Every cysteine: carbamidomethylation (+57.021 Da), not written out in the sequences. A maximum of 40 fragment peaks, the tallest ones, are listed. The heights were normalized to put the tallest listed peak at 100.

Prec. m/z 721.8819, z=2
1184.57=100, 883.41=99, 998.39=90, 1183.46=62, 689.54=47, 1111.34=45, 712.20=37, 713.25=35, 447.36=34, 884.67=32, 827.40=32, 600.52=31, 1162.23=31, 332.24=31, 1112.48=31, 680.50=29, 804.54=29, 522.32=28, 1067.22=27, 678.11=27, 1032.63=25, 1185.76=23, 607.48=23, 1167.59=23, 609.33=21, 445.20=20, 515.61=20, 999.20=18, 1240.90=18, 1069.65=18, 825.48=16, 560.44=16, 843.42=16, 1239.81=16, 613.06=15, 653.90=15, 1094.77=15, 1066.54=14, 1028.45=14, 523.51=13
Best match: AFIIDPADPDALGK [90%]
Formula: C66H103N15O21
Error: +2.7 ppm
Protein's organism: Serendipita vermifera
Assignments: 332.24 b3, 445.20 b4, 560.44 b5, 600.52 y6, 613.06 y12^2, 825.48 b8-18, 843.42 b8, 883.41 y9, 998.39 y10, 999.20 y10 isotope, 1111.34 y11, 1112.48 y11 isotope, 1239.81 b12

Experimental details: Sample origin: Serendipita vermifera MAFF 305830. Recorded for this sample: method: 2D LC-MS/MS, LTQ Orbitrap. Protease used: trypsin. The fragment scans are low resolution (about ±0.5 m/z).